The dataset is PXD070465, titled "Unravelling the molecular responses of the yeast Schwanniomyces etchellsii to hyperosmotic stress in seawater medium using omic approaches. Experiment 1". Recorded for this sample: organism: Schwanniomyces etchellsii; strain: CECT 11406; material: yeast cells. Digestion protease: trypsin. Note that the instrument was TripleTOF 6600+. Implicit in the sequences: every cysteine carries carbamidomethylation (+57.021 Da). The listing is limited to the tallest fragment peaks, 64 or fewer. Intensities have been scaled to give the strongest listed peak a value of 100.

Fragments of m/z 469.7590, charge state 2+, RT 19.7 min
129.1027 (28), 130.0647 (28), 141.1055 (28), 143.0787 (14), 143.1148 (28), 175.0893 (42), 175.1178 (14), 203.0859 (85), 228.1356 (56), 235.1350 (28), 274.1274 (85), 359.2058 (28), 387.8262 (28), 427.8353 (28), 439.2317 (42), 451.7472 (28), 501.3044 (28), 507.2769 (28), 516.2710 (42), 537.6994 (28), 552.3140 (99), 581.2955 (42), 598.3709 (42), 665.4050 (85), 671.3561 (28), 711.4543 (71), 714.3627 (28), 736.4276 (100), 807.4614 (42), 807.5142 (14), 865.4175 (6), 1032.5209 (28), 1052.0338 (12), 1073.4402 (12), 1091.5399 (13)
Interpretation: MAALLTYR
Posterior probability: 0.99
Other contenders: -
Elemental formula: C42H71N11O11S
Calculated monoisotopic mass: 937.5055 Da
Cleavages seen: 6 of 7
Measured neutral mass: 937.503 Da
Residues whose order the peaks leave open: T6-Y7
Annotation:
- 175.0893: a2
- 175.1178: y1
- 203.0859: b2
- 274.1274: b3
- 439.2317: y3
- 552.3140: y4
- 665.4050: y5
- 736.4276: y6
- 807.4614: y7